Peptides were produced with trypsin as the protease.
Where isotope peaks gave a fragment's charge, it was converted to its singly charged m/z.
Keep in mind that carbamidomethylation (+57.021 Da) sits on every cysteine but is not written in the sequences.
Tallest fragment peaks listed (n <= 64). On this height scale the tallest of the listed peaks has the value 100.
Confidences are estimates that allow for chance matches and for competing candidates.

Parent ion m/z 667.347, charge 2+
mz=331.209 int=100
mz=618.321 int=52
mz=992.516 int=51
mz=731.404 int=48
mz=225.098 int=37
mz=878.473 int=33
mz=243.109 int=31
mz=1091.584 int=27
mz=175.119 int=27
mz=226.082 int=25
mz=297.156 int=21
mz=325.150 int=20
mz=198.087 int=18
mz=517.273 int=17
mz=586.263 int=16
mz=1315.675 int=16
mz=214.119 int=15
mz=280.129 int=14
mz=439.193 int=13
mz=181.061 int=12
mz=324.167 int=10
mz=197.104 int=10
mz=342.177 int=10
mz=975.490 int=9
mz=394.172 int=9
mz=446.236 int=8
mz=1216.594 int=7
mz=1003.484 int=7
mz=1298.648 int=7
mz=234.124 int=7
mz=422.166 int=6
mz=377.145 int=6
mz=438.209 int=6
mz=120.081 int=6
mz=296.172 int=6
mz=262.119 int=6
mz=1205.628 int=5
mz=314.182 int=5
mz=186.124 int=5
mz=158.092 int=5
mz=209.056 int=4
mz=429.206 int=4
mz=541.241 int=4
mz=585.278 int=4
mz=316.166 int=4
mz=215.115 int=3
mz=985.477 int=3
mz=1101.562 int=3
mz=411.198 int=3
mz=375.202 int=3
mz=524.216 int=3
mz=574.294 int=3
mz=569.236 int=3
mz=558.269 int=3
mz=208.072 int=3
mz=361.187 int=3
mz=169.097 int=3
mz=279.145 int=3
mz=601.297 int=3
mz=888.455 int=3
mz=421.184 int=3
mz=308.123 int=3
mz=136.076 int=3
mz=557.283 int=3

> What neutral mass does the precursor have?
Evaluating 2 × (m/z − 1.00728) gives 1332.679 Da.

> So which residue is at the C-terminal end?
That is arginine (R).

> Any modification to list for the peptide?
The answer is no.

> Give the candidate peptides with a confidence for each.
QNVNFLTADGVR (secure)

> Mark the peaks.
120.081 (immonium F), 158.092 (y1-NH3), 175.119 (y1), 186.124 (NV-CO internal), 214.119 (NV internal), 215.115 (a2), 225.098 (b2-H2O), 226.082 (b2-NH3), 234.124 (NF-CO internal), 243.109 (b2), 262.119 (NF internal), 314.182 (a3), 324.167 (b3-H2O), 325.150 (b3-NH3), 331.209 (y3), 342.177 (b3), 361.187 (VNF internal), 375.202 (NFL internal), 429.206 (y4-NH3), 438.209 (b4-H2O), 439.193 (b4-NH3), 446.236 (y4), 517.273 (y5), 585.278 (b5-H2O), 586.263 (b5-NH3), 601.297 (y6-NH3), 618.321 (y6), 731.404 (y7), 878.473 (y8), 888.455 (b8), 975.490 (y9-NH3), 985.477 (b9-H2O), 992.516 (y9), 1003.484 (b9), 1091.584 (y10), 1205.628 (y11)